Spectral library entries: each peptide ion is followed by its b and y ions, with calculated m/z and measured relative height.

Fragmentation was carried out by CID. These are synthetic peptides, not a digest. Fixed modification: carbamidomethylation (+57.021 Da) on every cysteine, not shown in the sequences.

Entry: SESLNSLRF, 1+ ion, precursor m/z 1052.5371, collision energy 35
304.1139 1 <b3>
322.1874 2 <y2>
417.1980 1 <b4>
435.2714 3 <y3>
522.3035 3 <y4>
531.2409 2 <b5>
618.2729 2 <b6>
636.3464 4 <y5>
731.3570 2 <b7>
749.4304 4 <y6>
836.4625 100 <y7>
887.4581 31 <b8>
965.5051 2 <y8>

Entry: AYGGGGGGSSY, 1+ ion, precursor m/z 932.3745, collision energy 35
269.1132 1 <y2>
292.1292 1 <b3>
349.1506 1 <b4>
356.1452 1 <y3>
406.1721 2 <b5>
413.1667 1 <y4>
463.1936 7 <b6>
470.1881 4 <y5>
520.2150 6 <b7>
527.2096 13 <y6>
577.2365 10 <b8>
584.2311 15 <y7>
641.2526 20 <y8>
664.2686 18 <b9>
698.2740 100 <y9>
751.3005 22 <b10>
861.3373 10 <y10>

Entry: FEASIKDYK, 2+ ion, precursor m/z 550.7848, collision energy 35
277.1183 8 <b2>
277.1526 8 <y4^2>
310.1761 65 <y2>
338.6869 1 <b6^2>
348.1554 3 <b3>
377.2107 1 <y6^2>
396.2003 1 <b7^2>
412.7292 10 <y7^2>
425.2031 3 <y3>
435.1874 1 <b4>
477.2505 2 <y8^2>
477.7320 2 <b8^2>
666.3821 2 <y5>
676.3665 1 <b6>
753.4141 5 <y6>
791.3934 100 <b7>
824.4512 20 <y7>
953.4938 2 <y8>
954.4567 3 <b8>

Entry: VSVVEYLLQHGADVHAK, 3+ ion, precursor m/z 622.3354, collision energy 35
187.1077 2 <b2>
218.1499 1 <y2>
285.1557 1 <y5^2>
286.1761 5 <b3>
349.1850 1 <y7^2>
355.2088 1 <y3>
385.2445 4 <b4>
417.7145 4 <y8^2>
454.2773 5 <y4>
481.7438 3 <y9^2>
514.2871 4 <b5>
538.2858 22 <y10^2>
569.3042 9 <y5>
584.8217 2 <b10^2>
594.8278 15 <y11^2>
613.3324 15 <b11^2>
640.3413 1 <y6>
648.8510 1 <b12^2>
676.3595 37 <y12^2>
677.3505 8 <b6>
697.3628 4 <y7>
706.3644 1 <b13^2>
740.8808 79 <y13^2>
790.4150 100 <y14^2>
790.4345 100 <b7>
824.4281 2 <b15^2>
834.4217 2 <y8>
839.9492 82 <y15^2>
859.9467 1 <b16^2>
883.4652 36 <y16^2>
903.5186 2 <b8>
962.4802 1 <y9>
1031.5771 1 <b9>
1075.5643 1 <y10>
1168.6361 1 <b10>
1188.6484 1 <y11>
1225.6576 1 <b11>
1411.7216 1 <b13>
1510.7900 1 <b14>